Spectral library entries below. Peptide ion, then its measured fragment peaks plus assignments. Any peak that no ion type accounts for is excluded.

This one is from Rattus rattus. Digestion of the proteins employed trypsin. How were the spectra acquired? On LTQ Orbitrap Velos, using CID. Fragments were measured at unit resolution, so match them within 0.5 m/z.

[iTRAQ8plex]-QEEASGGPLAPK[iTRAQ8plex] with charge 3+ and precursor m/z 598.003
274.84 5 y2^2
415.50 5 y5^2
451.40 3 y1
482.42 2 b7^2
521.94 2 b8-H2O^2
530.89 14 b8^2
548.39 100 y2
549.35 19 y2 isotope
562.36 4 b2
563.45 1 b2 isotope
619.46 8 y3
620.47 1 y3 isotope
623.06 75 b10^2
691.42 6 b3
692.48 1 b3 isotope
762.50 9 b4
763.52 2 b4 isotope
831.53 3 b5-H2O
832.54 1 b5-H2O isotope
945.55 3 b7-H2O
963.55 10 b7
964.56 4 b7 isotope
1244.61 2 b10
1245.68 1 b10 isotope
Probability correct: 99%

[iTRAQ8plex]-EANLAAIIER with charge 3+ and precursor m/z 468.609
175.14 3 y1
265.70 5 y4^2
301.24 5 y5^2
304.23 19 y2
336.84 7 y6^2
366.69 55 b4^2
399.31 2 y3-H2O
402.21 65 b5^2
417.29 78 y3
418.38 3 y3 isotope
434.26 5 b1
437.71 44 b6^2
494.21 28 b7^2
505.28 3 b2
530.29 51 y4
531.28 2 y4 isotope
550.75 22 b8^2
601.37 100 y5
615.34 3 b9^2
619.33 38 b3
654.41 2 y6-H2O
672.40 39 y6
673.44 1 y6 isotope
732.46 27 b4
803.40 12 b5
857.49 2 b6-NH3
874.53 25 b6
987.66 3 b7
Probability correct: 99%

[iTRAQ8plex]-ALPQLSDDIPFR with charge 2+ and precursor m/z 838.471
304.29 5 y2-H2O
348.36 4 a1
376.36 50 b1
377.33 4 b1 isotope
402.32 4 y3-NH3
419.35 14 y3
420.31 2 y3 isotope
461.40 11 a2
489.38 39 b2
490.35 4 b2 isotope
514.35 3 y4-H2O
515.30 3 y4-NH3
532.36 78 y4
533.33 16 y4 isotope
647.42 24 y5
648.40 6 y5 isotope
714.54 5 b4
762.48 2 y6
799.59 3 a5
849.51 6 y7
850.57 2 y7 isotope
896.75 4 b6-H2O
962.62 4 y8
963.69 2 y8 isotope
1029.67 18 b7
1030.65 6 b7 isotope
1073.68 2 y9-NH3
1090.59 3 y9
1144.66 45 b8
1145.65 19 b8 isotope
1169.71 2 y10-H2O
1187.66 100 y10
1188.62 50 y10 isotope
1257.70 10 b9
1258.73 6 b9 isotope
1300.68 24 y11
1301.71 14 y11 isotope
Probability correct: 99%